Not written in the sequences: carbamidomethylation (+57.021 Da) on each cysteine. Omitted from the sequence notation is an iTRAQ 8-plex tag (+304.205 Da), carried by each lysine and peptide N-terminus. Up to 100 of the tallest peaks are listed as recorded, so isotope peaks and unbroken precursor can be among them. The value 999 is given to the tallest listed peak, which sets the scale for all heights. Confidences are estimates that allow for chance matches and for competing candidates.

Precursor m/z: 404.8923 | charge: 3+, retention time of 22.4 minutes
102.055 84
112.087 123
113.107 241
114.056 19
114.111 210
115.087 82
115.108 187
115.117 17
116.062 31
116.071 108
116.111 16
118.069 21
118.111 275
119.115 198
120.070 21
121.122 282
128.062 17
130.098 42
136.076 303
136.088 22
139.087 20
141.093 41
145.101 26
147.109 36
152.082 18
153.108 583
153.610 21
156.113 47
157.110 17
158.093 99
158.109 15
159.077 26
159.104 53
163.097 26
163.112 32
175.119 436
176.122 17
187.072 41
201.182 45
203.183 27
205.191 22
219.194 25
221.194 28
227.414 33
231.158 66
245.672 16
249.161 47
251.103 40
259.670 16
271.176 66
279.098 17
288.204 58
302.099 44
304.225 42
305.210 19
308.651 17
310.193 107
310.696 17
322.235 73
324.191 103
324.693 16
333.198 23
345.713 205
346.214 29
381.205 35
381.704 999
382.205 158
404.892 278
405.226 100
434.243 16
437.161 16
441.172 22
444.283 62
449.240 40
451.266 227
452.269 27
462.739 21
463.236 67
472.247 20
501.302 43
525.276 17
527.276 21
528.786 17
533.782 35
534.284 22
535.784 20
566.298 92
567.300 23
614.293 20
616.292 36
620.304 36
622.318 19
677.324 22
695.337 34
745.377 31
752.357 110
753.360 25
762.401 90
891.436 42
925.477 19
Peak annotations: 175.119 = y1+ +R | 288.204 = y2+ +L | 451.266 = y3+ +Y | 566.298 = y4+ +D | 695.337 = y5+ +E | 752.357 = y6+ +G | 231.158 = b1++ +R | 259.670 = b2++ +G | 324.191 = b3++ +E | 762.401 = b4+ +D | 381.704 = b4++ | 925.477 = b5+ +Y | 463.236 = b5++ | 157.110 = y1-H2O+ | 158.093 = y1-NH3+ | 271.176 = y2-NH3+ | 434.243 = y3-NH3+ | 677.324 = y5-H2O+ | 501.302 = b2-NH3+ | 745.377 = b4-NH3+ | 404.892 = prec+++ | 159.077 = int. GE-CO | 187.072 = int. GE | 251.103 = int. DY-CO | 279.098 = int. DY | 302.099 = int. GED | 102.055 = E immonium | 112.087 = R-NH3 immonium | 136.076 = Y immonium | 305.210 = intact tag | 113.107 = tag reporter | 114.111 = tag reporter | 115.108 = tag reporter | 115.117 = tag reporter | 116.111 = tag reporter | 118.111 = tag reporter | 119.115 = tag reporter | 121.122 = tag reporter | 176.122 = y1+ iso1 | 324.693 = b3++ iso1 | 382.205 = b4++ iso1 | 405.226 = prec+++ iso1 | 452.269 = y3+ iso1 | 567.300 = y4+ iso1 | 753.360 = y6+ iso1
Sequences that fit:
1) RGEDYLR (confidence 0.99)
Error: -1.2 ppm; Matched intensity: 68%; Backbone bonds with an ion: 6 of 6; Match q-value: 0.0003; Neutral mass: 1211.655 Da; Order not fixed by the main ion series: none

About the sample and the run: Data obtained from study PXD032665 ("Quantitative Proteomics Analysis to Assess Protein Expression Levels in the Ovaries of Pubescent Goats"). The sample comes from Capra hircus. Cleavage enzyme: trypsin. Instrument for these spectra: Q Exactive HF.